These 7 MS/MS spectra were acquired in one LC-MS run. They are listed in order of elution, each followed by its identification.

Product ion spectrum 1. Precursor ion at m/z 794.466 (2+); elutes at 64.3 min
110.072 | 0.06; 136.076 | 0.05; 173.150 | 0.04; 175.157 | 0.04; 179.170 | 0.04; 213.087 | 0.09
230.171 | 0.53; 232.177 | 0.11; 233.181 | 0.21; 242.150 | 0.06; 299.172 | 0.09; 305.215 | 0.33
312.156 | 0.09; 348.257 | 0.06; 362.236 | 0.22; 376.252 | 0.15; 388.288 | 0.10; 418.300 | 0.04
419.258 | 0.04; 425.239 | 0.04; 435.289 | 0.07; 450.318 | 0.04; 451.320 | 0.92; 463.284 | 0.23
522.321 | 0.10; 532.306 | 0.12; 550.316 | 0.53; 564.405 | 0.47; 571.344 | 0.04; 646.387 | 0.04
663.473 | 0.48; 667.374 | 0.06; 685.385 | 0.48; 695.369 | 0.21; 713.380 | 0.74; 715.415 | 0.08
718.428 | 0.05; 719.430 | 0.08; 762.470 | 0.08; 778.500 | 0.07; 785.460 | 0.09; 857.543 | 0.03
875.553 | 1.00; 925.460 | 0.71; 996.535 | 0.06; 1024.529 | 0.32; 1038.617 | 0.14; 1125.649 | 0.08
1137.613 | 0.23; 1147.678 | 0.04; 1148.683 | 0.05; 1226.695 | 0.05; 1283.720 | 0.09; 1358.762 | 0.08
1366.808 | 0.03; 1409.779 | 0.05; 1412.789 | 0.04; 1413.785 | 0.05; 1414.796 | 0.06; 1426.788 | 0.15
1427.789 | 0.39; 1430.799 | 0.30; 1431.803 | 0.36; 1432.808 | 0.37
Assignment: [TMTpro]-GTSYPDVLK[TMTpro]
ID confidence: 99%
Backbone bonds with an ion: 8 of 8
Taxon: Bos taurus
Termini: one end was not made by the enzyme
Annotation:
110.072 | 0.06 [?]; 136.076 | 0.05 [Y immonium]; 173.150 | 0.04 [?]; 175.157 | 0.04 [?]; 179.170 | 0.04 [?]; 213.087 | 0.09 [internal-PD]
230.171 | 0.53 [?]; 232.177 | 0.11 [?]; 233.181 | 0.21 [?]; 242.150 | 0.06 [?]; 299.172 | 0.09 [?]; 305.215 | 0.33 [intact tag]
312.156 | 0.09 [internal-PDV]; 348.257 | 0.06 [?]; 362.236 | 0.22 [b1]; 376.252 | 0.15 [?]; 388.288 | 0.10 [?]; 418.300 | 0.04 [?]
419.258 | 0.04 [?]; 425.239 | 0.04 [internal-PDVL]; 435.289 | 0.07 [a2]; 450.318 | 0.04 [?]; 451.320 | 0.92 [y1]; 463.284 | 0.23 [b2]
522.321 | 0.10 [a3]; 532.306 | 0.12 [b3-H2O]; 550.316 | 0.53 [b3]; 564.405 | 0.47 [y2]; 571.344 | 0.04 [?]; 646.387 | 0.04 [?]
663.473 | 0.48 [y3]; 667.374 | 0.06 [?]; 685.385 | 0.48 [a4]; 695.369 | 0.21 [b4-H2O]; 713.380 | 0.74 [b4]; 715.415 | 0.08 [?]
718.428 | 0.05 [?]; 719.430 | 0.08 [?]; 762.470 | 0.08 [?]; 778.500 | 0.07 [y4]; 785.460 | 0.09 [p-H2O^2+]; 857.543 | 0.03 [y5-H2O]
875.553 | 1.00 [y5]; 925.460 | 0.71 [b6]; 996.535 | 0.06 [a7]; 1024.529 | 0.32 [b7]; 1038.617 | 0.14 [y6]; 1125.649 | 0.08 [y7]
1137.613 | 0.23 [b8]; 1147.678 | 0.04 [?]; 1148.683 | 0.05 [?]; 1226.695 | 0.05 [y8]; 1283.720 | 0.09 [?]; 1358.762 | 0.08 [?]
1366.808 | 0.03 [?]; 1409.779 | 0.05 [?]; 1412.789 | 0.04 [?]; 1413.785 | 0.05 [?]; 1414.796 | 0.06 [?]; 1426.788 | 0.15 [?]
1427.789 | 0.39 [?]; 1430.799 | 0.30 [?]; 1431.803 | 0.36 [?]; 1432.808 | 0.37 [?]

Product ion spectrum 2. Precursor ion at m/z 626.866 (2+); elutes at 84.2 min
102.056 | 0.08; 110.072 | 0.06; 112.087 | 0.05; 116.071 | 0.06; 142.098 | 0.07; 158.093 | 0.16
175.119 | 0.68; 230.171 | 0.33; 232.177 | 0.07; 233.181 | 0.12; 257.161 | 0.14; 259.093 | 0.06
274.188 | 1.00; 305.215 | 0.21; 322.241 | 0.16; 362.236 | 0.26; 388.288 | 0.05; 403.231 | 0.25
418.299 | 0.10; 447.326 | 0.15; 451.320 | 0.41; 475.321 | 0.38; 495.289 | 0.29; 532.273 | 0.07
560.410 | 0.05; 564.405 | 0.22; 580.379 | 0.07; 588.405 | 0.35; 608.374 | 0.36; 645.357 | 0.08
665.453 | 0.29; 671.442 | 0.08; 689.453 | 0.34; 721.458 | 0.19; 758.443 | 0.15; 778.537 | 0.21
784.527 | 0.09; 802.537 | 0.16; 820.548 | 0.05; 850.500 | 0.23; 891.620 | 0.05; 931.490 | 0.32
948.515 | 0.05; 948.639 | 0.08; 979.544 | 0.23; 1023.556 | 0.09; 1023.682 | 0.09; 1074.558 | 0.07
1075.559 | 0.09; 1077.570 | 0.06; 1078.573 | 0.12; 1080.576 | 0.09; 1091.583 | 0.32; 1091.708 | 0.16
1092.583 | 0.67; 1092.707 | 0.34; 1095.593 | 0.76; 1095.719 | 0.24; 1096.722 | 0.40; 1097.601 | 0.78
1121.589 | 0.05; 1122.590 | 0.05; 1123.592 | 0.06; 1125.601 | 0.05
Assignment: [TMTpro]-W[Trp->Kynurenin]LIEEVR
ID confidence: 90%
Backbone bonds with an ion: 6 of 6
Annotation:
102.056 | 0.08 [E immonium]; 110.072 | 0.06 [?]; 112.087 | 0.05 [R-NH3 immonium]; 116.071 | 0.06 [?]; 142.098 | 0.07 [?]; 158.093 | 0.16 [y1-NH3]
175.119 | 0.68 [y1]; 230.171 | 0.33 [?]; 232.177 | 0.07 [?]; 233.181 | 0.12 [?]; 257.161 | 0.14 [y2-NH3]; 259.093 | 0.06 [?]
274.188 | 1.00 [y2]; 305.215 | 0.21 [intact tag]; 322.241 | 0.16 [?]; 362.236 | 0.26 [?]; 388.288 | 0.05 [?]; 403.231 | 0.25 [y3]
418.299 | 0.10 [?]; 447.326 | 0.15 [?]; 451.320 | 0.41 [?]; 475.321 | 0.38 [?]; 495.289 | 0.29 [b1]; 532.273 | 0.07 [y4]
560.410 | 0.05 [?]; 564.405 | 0.22 [?]; 580.379 | 0.07 [a2]; 588.405 | 0.35 [?]; 608.374 | 0.36 [b2]; 645.357 | 0.08 [y5]
665.453 | 0.29 [?]; 671.442 | 0.08 [?]; 689.453 | 0.34 [?]; 721.458 | 0.19 [b3]; 758.443 | 0.15 [y6]; 778.537 | 0.21 [?]
784.527 | 0.09 [?]; 802.537 | 0.16 [?]; 820.548 | 0.05 [?]; 850.500 | 0.23 [b4]; 891.620 | 0.05 [?]; 931.490 | 0.32 [?]
948.515 | 0.05 [?]; 948.639 | 0.08 [?]; 979.544 | 0.23 [b5]; 1023.556 | 0.09 [?]; 1023.682 | 0.09 [?]; 1074.558 | 0.07 [?]
1075.559 | 0.09 [?]; 1077.570 | 0.06 [?]; 1078.573 | 0.12 [?]; 1080.576 | 0.09 [?]; 1091.583 | 0.32 [?]; 1091.708 | 0.16 [?]
1092.583 | 0.67 [?]; 1092.707 | 0.34 [?]; 1095.593 | 0.76 [?]; 1095.719 | 0.24 [?]; 1096.722 | 0.40 [?]; 1097.601 | 0.78 [?]
1121.589 | 0.05 [?]; 1122.590 | 0.05 [?]; 1123.592 | 0.06 [?]; 1125.601 | 0.05 [?]

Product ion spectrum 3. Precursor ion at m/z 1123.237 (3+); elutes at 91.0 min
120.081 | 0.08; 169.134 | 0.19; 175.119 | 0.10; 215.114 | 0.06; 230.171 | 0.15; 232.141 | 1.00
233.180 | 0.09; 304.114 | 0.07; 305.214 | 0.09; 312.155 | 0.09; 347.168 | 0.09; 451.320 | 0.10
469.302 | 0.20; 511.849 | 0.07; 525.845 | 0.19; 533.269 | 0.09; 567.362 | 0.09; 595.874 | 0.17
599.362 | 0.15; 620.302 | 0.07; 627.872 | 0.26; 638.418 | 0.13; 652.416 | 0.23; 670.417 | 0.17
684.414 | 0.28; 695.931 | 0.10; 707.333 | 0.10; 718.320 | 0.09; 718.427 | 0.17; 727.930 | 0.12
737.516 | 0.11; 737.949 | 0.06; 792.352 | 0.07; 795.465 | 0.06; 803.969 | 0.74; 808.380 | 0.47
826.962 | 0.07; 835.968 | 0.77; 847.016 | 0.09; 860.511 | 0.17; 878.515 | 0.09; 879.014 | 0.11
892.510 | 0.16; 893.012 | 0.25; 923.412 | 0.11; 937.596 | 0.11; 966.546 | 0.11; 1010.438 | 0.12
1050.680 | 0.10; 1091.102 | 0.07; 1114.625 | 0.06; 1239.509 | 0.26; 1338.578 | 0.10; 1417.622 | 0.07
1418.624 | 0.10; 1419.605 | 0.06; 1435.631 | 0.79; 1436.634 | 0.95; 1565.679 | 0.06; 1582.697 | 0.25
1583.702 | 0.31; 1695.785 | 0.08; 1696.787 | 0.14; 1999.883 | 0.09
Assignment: [TMTpro]-K[TMTpro]AELM[Oxidation]GISTDIFPVDNSDTSSSVDGR isolated at M+2
ID confidence: 99%
Backbone bonds with an ion: 21 of 25
Taxon: Homo sapiens
Annotation:
120.081 | 0.08 [F immonium]; 169.134 | 0.19 [?]; 175.119 | 0.10 [y1]; 215.114 | 0.06 [y2-NH3]; 230.171 | 0.15 [?]; 232.141 | 1.00 [y2]
233.180 | 0.09 [?]; 304.114 | 0.07 [internal-STD]; 305.214 | 0.09 [intact tag]; 312.155 | 0.09 [internal-PVD]; 347.168 | 0.09 [y3]; 451.320 | 0.10 [?]
469.302 | 0.20 [b3^2+]; 511.849 | 0.07 [?]; 525.845 | 0.19 [b4^2+]; 533.269 | 0.09 [y5]; 567.362 | 0.09 [?]; 595.874 | 0.17 [?]
599.362 | 0.15 [b5^2+]; 620.302 | 0.07 [y6]; 627.872 | 0.26 [b6^2+]; 638.418 | 0.13 [?]; 652.416 | 0.23 [?]; 670.417 | 0.17 [?]
684.414 | 0.28 [b7^2+]; 695.931 | 0.10 [?]; 707.333 | 0.10 [y7]; 718.320 | 0.09 [y14^2+]; 718.427 | 0.17 [?]; 727.930 | 0.12 [b8^2+]
737.516 | 0.11 [b1]; 737.949 | 0.06 [?]; 792.352 | 0.07 [?]; 795.465 | 0.06 [?]; 803.969 | 0.74 [?]; 808.380 | 0.47 [y8]
826.962 | 0.07 [b10-H2O^2+]; 835.968 | 0.77 [b10^2+]; 847.016 | 0.09 [?]; 860.511 | 0.17 [?]; 878.515 | 0.09 [?]; 879.014 | 0.11 [?]
892.510 | 0.16 [b11^2+]; 893.012 | 0.25 [b11^2+ isotope]; 923.412 | 0.11 [y9]; 937.596 | 0.11 [b3]; 966.546 | 0.11 [?]; 1010.438 | 0.12 [y10]
1050.680 | 0.10 [b4]; 1091.102 | 0.07 [?]; 1114.625 | 0.06 [?]; 1239.509 | 0.26 [y12]; 1338.578 | 0.10 [y13]; 1417.622 | 0.07 [y14-H2O]
1418.624 | 0.10 [y14-H2O isotope]; 1419.605 | 0.06 [?]; 1435.631 | 0.79 [y14]; 1436.634 | 0.95 [y14 isotope]; 1565.679 | 0.06 [y15-NH3]; 1582.697 | 0.25 [y15]
1583.702 | 0.31 [y15 isotope]; 1695.785 | 0.08 [y16]; 1696.787 | 0.14 [y16 isotope]; 1999.883 | 0.09 [?]

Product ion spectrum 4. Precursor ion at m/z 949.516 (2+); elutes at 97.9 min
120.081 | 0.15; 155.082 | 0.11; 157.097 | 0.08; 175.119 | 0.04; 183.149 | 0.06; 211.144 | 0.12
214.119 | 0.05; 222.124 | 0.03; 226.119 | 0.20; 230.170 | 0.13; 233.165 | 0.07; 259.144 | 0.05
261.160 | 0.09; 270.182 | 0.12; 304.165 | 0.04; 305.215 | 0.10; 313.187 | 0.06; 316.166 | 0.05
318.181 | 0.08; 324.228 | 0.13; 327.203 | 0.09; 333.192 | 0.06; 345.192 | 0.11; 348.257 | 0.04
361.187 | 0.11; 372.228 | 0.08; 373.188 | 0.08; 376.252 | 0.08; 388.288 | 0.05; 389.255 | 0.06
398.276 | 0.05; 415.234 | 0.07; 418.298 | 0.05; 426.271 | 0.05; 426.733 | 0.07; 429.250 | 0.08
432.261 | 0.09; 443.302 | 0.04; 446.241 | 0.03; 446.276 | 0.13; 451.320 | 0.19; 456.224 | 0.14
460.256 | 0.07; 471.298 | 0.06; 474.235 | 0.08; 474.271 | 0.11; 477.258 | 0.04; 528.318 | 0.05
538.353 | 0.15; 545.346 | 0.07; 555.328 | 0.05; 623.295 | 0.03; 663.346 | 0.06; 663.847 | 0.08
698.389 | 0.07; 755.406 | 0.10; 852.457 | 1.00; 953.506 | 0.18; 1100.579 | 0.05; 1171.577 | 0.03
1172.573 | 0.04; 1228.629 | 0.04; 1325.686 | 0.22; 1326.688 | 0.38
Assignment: GVLFGVPGAFTPGC[Carbamidomethyl]SK[TMTpro]
ID confidence: 99%
Backbone bonds with an ion: 12 of 15
Taxon: Homo sapiens
Annotation:
120.081 | 0.15 [F immonium]; 155.082 | 0.11 [?]; 157.097 | 0.08 [b2]; 175.119 | 0.04 [?]; 183.149 | 0.06 [?]; 211.144 | 0.12 [?]
214.119 | 0.05 [?]; 222.124 | 0.03 [?]; 226.119 | 0.20 [internal-PGA]; 230.170 | 0.13 [?]; 233.165 | 0.07 [?]; 259.144 | 0.05 [?]
261.160 | 0.09 [?]; 270.182 | 0.12 [b3]; 304.165 | 0.04 [internal-FGV]; 305.215 | 0.10 [intact tag]; 313.187 | 0.06 [?]; 316.166 | 0.05 [?]
318.181 | 0.08 [internal-LFG]; 324.228 | 0.13 [?]; 327.203 | 0.09 [?]; 333.192 | 0.06 [?]; 345.192 | 0.11 [?]; 348.257 | 0.04 [?]
361.187 | 0.11 [?]; 372.228 | 0.08 [?]; 373.188 | 0.08 [internal-PGAF]; 376.252 | 0.08 [?]; 388.288 | 0.05 [?]; 389.255 | 0.06 [?]
398.276 | 0.05 [?]; 415.234 | 0.07 [?]; 418.298 | 0.05 [?]; 426.271 | 0.05 [?]; 426.733 | 0.07 [?]; 429.250 | 0.08 [?]
432.261 | 0.09 [?]; 443.302 | 0.04 [?]; 446.241 | 0.03 [?]; 446.276 | 0.13 [a5]; 451.320 | 0.19 [y1]; 456.224 | 0.14 [?]
460.256 | 0.07 [?]; 471.298 | 0.06 [?]; 474.235 | 0.08 [internal-PGAFT]; 474.271 | 0.11 [b5]; 477.258 | 0.04 [?]; 528.318 | 0.05 [?]
538.353 | 0.15 [y2]; 545.346 | 0.07 [?]; 555.328 | 0.05 [b6-H2O]; 623.295 | 0.03 [?]; 663.346 | 0.06 [y10^2+]; 663.847 | 0.08 [y10^2+ isotope]
698.389 | 0.07 [y3]; 755.406 | 0.10 [y4]; 852.457 | 1.00 [y5]; 953.506 | 0.18 [y6]; 1100.579 | 0.05 [y7]; 1171.577 | 0.03 [?]
1172.573 | 0.04 [?]; 1228.629 | 0.04 [y9]; 1325.686 | 0.22 [y10]; 1326.688 | 0.38 [?]

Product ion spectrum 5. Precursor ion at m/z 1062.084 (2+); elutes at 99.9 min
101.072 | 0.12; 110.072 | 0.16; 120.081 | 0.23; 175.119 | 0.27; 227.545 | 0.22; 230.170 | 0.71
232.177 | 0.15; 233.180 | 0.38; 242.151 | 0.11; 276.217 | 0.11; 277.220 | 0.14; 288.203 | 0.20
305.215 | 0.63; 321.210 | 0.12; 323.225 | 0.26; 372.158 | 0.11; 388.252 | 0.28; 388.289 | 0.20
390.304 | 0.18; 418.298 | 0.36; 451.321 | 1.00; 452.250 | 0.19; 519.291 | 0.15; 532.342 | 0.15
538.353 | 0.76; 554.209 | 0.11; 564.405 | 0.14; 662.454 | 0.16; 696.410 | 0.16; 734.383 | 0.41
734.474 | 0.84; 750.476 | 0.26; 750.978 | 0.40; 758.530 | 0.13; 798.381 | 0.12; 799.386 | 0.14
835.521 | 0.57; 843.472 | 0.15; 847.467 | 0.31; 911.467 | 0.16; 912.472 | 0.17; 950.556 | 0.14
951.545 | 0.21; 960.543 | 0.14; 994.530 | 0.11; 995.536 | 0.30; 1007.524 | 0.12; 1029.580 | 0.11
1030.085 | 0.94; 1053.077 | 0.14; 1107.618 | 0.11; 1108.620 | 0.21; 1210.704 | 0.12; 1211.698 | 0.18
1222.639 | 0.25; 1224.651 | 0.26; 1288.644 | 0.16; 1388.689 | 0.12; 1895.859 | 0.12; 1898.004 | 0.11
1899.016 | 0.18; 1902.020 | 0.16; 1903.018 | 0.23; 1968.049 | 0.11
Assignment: [TMTpro]-M[Oxidation]MSQLFLDTPVSK[TMTpro] isolated at M+2
ID confidence: 98%
Backbone bonds with an ion: 8 of 12
Taxon: Homo sapiens
Annotation:
101.072 | 0.12 [Q immonium]; 110.072 | 0.16 [?]; 120.081 | 0.23 [F immonium]; 175.119 | 0.27 [?]; 227.545 | 0.22 [?]; 230.170 | 0.71 [?]
232.177 | 0.15 [?]; 233.180 | 0.38 [?]; 242.151 | 0.11 [?]; 276.217 | 0.11 [?]; 277.220 | 0.14 [?]; 288.203 | 0.20 [?]
305.215 | 0.63 [intact tag]; 321.210 | 0.12 [?]; 323.225 | 0.26 [?]; 372.158 | 0.11 [?]; 388.252 | 0.28 [?]; 388.289 | 0.20 [?]
390.304 | 0.18 [?]; 418.298 | 0.36 [?]; 451.321 | 1.00 [y1]; 452.250 | 0.19 [b1]; 519.291 | 0.15 [b2-CH4SO]; 532.342 | 0.15 [?]
538.353 | 0.76 [y2]; 554.209 | 0.11 [?]; 564.405 | 0.14 [?]; 662.454 | 0.16 [?]; 696.410 | 0.16 [?]; 734.383 | 0.41 [b4-CH4SO]
734.474 | 0.84 [y4]; 750.476 | 0.26 [?]; 750.978 | 0.40 [?]; 758.530 | 0.13 [?]; 798.381 | 0.12 [b4]; 799.386 | 0.14 [b4 isotope]
835.521 | 0.57 [y5]; 843.472 | 0.15 [?]; 847.467 | 0.31 [b5-CH4SO]; 911.467 | 0.16 [b5]; 912.472 | 0.17 [b5 isotope]; 950.556 | 0.14 [y6]
951.545 | 0.21 [?]; 960.543 | 0.14 [?]; 994.530 | 0.11 [b6-CH4SO]; 995.536 | 0.30 [b6-CH4SO isotope]; 1007.524 | 0.12 [?]; 1029.580 | 0.11 [?]
1030.085 | 0.94 [?]; 1053.077 | 0.14 [?]; 1107.618 | 0.11 [b7-CH4SO]; 1108.620 | 0.21 [b7-CH4SO isotope]; 1210.704 | 0.12 [y8]; 1211.698 | 0.18 [y8 isotope]
1222.639 | 0.25 [?]; 1224.651 | 0.26 [?]; 1288.644 | 0.16 [?]; 1388.689 | 0.12 [?]; 1895.859 | 0.12 [?]; 1898.004 | 0.11 [?]
1899.016 | 0.18 [?]; 1902.020 | 0.16 [?]; 1903.018 | 0.23 [?]; 1968.049 | 0.11 [?]

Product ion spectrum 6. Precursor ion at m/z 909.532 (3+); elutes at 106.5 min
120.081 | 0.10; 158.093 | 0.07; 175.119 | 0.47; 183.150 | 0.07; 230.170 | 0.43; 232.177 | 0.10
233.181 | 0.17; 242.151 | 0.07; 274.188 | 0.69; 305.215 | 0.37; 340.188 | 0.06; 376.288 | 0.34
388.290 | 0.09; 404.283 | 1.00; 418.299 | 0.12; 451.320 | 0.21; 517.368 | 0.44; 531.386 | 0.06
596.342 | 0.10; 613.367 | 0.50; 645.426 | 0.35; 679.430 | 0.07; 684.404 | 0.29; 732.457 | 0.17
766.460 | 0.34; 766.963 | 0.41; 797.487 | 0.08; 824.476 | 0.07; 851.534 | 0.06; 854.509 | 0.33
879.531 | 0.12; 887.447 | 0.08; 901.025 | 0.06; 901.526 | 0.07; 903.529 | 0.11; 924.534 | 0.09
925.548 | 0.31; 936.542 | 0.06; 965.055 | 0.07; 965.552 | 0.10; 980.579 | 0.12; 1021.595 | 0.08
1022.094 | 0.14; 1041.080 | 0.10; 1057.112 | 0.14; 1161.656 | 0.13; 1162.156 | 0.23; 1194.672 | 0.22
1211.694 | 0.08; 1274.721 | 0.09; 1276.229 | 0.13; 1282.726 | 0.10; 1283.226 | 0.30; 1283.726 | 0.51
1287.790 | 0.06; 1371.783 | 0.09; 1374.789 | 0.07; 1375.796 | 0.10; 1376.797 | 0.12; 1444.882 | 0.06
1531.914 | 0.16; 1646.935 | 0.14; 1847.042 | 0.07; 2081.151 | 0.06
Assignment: [TMTpro]-VLQSFTVDSSK[TMTpro]AGLAPLEVR isolated at M+1
ID confidence: 99%
Backbone bonds with an ion: 17 of 19
Taxon: Homo sapiens
Annotation:
120.081 | 0.10 [F immonium]; 158.093 | 0.07 [y1-NH3]; 175.119 | 0.47 [y1]; 183.150 | 0.07 [?]; 230.170 | 0.43 [?]; 232.177 | 0.10 [?]
233.181 | 0.17 [?]; 242.151 | 0.07 [internal-LQ]; 274.188 | 0.69 [y2]; 305.215 | 0.37 [intact tag]; 340.188 | 0.06 [internal-PLE]; 376.288 | 0.34 [a1]
388.290 | 0.09 [?]; 404.283 | 1.00 [b1]; 418.299 | 0.12 [?]; 451.320 | 0.21 [?]; 517.368 | 0.44 [b2]; 531.386 | 0.06 [?]
596.342 | 0.10 [y5-NH3]; 613.367 | 0.50 [y5]; 645.426 | 0.35 [b3]; 679.430 | 0.07 [y10^2+]; 684.404 | 0.29 [y6]; 732.457 | 0.17 [b4]
766.460 | 0.34 [y12^2+]; 766.963 | 0.41 [y12^2+ isotope]; 797.487 | 0.08 [y7]; 824.476 | 0.07 [?]; 851.534 | 0.06 [a5]; 854.509 | 0.33 [y8]
879.531 | 0.12 [b5]; 887.447 | 0.08 [?]; 901.025 | 0.06 [b11^2+]; 901.526 | 0.07 [b11^2+ isotope]; 903.529 | 0.11 [p-NH3^3+]; 924.534 | 0.09 [?]
925.548 | 0.31 [y9]; 936.542 | 0.06 [b12^2+]; 965.055 | 0.07 [b13^2+]; 965.552 | 0.10 [b13^2+ isotope]; 980.579 | 0.12 [b6]; 1021.595 | 0.08 [b14^2+]
1022.094 | 0.14 [b14^2+ isotope]; 1041.080 | 0.10 [y17^2+]; 1057.112 | 0.14 [b15^2+]; 1161.656 | 0.13 [y19^2+]; 1162.156 | 0.23 [y19^2+ isotope]; 1194.672 | 0.22 [b8]
1211.694 | 0.08 [?]; 1274.721 | 0.09 [?]; 1276.229 | 0.13 [b19^2+]; 1282.726 | 0.10 [?]; 1283.226 | 0.30 [?]; 1283.726 | 0.51 [?]
1287.790 | 0.06 [?]; 1371.783 | 0.09 [?]; 1374.789 | 0.07 [?]; 1375.796 | 0.10 [?]; 1376.797 | 0.12 [?]; 1444.882 | 0.06 [y11]
1531.914 | 0.16 [y12]; 1646.935 | 0.14 [y13]; 1847.042 | 0.07 [y15]; 2081.151 | 0.06 [y17]

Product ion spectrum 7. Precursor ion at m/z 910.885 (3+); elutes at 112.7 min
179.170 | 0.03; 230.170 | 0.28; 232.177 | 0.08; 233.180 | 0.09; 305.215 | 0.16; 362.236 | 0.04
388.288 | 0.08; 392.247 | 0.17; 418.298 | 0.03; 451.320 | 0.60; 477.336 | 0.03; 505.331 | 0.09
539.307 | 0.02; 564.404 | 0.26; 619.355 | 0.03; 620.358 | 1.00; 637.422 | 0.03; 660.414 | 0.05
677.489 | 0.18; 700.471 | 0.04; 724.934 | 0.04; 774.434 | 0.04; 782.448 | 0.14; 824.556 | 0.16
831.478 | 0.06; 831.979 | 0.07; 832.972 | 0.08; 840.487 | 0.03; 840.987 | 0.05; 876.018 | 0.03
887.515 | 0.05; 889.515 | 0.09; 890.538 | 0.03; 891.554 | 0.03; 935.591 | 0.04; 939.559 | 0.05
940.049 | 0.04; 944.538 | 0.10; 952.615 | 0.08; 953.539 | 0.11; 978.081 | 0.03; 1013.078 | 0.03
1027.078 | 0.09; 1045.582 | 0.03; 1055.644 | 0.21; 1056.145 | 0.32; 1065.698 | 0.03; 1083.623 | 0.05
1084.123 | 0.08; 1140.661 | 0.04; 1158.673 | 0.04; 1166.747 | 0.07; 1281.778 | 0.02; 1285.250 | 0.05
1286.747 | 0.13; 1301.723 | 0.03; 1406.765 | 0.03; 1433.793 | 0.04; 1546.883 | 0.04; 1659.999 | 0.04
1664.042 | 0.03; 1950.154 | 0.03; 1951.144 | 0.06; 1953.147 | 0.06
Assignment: [TMTpro]-SIDPGLK[TMTpro]EDTLQFLIK[TMTpro] isolated at M+1
ID confidence: 99%
Backbone bonds with an ion: 14 of 15
Taxon: Homo sapiens
Annotation:
179.170 | 0.03 [?]; 230.170 | 0.28 [?]; 232.177 | 0.08 [?]; 233.180 | 0.09 [?]; 305.215 | 0.16 [intact tag]; 362.236 | 0.04 [?]
388.288 | 0.08 [?]; 392.247 | 0.17 [b1]; 418.298 | 0.03 [?]; 451.320 | 0.60 [y1]; 477.336 | 0.03 [a2]; 505.331 | 0.09 [b2]
539.307 | 0.02 [?]; 564.404 | 0.26 [y2]; 619.355 | 0.03 [?]; 620.358 | 1.00 [b3]; 637.422 | 0.03 [?]; 660.414 | 0.05 [b7^2+]
677.489 | 0.18 [y3]; 700.471 | 0.04 [internal-PGLK[TMTpro]]; 724.934 | 0.04 [b8^2+]; 774.434 | 0.04 [b5]; 782.448 | 0.14 [b9^2+]; 824.556 | 0.16 [y4]
831.478 | 0.06 [?]; 831.979 | 0.07 [?]; 832.972 | 0.08 [b10^2+]; 840.487 | 0.03 [?]; 840.987 | 0.05 [?]; 876.018 | 0.03 [?]
887.515 | 0.05 [b6]; 889.515 | 0.09 [b11^2+]; 890.538 | 0.03 [?]; 891.554 | 0.03 [?]; 935.591 | 0.04 [y5-NH3]; 939.559 | 0.05 [?]
940.049 | 0.04 [?]; 944.538 | 0.10 [b12-H2O^2+]; 952.615 | 0.08 [y5]; 953.539 | 0.11 [b12^2+]; 978.081 | 0.03 [?]; 1013.078 | 0.03 [?]
1027.078 | 0.09 [b13^2+]; 1045.582 | 0.03 [?]; 1055.644 | 0.21 [y13^2+]; 1056.145 | 0.32 [y13^2+ isotope]; 1065.698 | 0.03 [y6]; 1083.623 | 0.05 [b14^2+]
1084.123 | 0.08 [b14^2+ isotope]; 1140.661 | 0.04 [?]; 1158.673 | 0.04 [?]; 1166.747 | 0.07 [y7]; 1281.778 | 0.02 [y8]; 1285.250 | 0.05 [?]
1286.747 | 0.13 [?]; 1301.723 | 0.03 [?]; 1406.765 | 0.03 [?]; 1433.793 | 0.04 [?]; 1546.883 | 0.04 [?]; 1659.999 | 0.04 [?]
1664.042 | 0.03 [?]; 1950.154 | 0.03 [?]; 1951.144 | 0.06 [?]; 1953.147 | 0.06 [?]

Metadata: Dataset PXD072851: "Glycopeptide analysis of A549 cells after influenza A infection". Recorded for this sample: organism: Homo sapiens; influenza A virus; strain: A549; material: cells; fraction: F14. The enzyme used for digestion was trypsin. For these spectra the fragmentation method was HCD.